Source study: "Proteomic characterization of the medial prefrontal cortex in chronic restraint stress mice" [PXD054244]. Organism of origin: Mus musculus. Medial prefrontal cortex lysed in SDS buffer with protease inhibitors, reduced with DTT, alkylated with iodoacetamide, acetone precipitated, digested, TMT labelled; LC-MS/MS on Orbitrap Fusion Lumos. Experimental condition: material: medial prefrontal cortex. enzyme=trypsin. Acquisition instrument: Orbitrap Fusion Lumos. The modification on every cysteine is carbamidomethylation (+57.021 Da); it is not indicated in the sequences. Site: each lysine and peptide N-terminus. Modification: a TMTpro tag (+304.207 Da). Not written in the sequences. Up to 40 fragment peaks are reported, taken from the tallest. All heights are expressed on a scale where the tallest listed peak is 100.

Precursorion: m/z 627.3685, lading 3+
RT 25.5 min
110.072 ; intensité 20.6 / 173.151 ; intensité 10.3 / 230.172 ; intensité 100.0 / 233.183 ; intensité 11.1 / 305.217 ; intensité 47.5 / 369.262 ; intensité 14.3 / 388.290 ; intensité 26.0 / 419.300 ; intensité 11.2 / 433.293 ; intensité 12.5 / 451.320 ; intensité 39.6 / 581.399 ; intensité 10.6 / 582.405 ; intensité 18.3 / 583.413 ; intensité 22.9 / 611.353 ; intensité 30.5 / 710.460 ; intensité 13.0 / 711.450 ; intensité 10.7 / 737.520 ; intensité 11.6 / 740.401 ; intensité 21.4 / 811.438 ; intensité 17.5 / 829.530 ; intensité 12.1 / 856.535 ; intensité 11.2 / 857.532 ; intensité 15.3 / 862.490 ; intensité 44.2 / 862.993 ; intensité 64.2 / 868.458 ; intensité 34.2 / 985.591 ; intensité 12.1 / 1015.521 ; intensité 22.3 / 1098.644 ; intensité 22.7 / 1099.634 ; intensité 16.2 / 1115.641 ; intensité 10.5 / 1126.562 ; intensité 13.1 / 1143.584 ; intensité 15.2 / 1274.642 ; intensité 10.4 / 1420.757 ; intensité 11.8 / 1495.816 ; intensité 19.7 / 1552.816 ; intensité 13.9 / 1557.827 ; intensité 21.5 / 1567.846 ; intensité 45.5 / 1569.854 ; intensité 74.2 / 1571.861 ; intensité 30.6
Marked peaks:
y_1+: 451.320
y_2+: 611.353
y_3+: 740.401
y_4+: 811.438
y_5+: 868.458
y_6+: 1015.521
y_7+: 1143.584
b_1+: 737.520
b_1++: 369.262
b_2++: 433.293
y_7-NH3+: 1126.562
tag ion: 305.217
Possible sequences:
1. KQFGAECK | 99%
Calculated mass: 1879.0807 Da
Bonds covered: 7 of 7
Observed mass: 1879.084 Da
Residues whose order the peaks leave open: none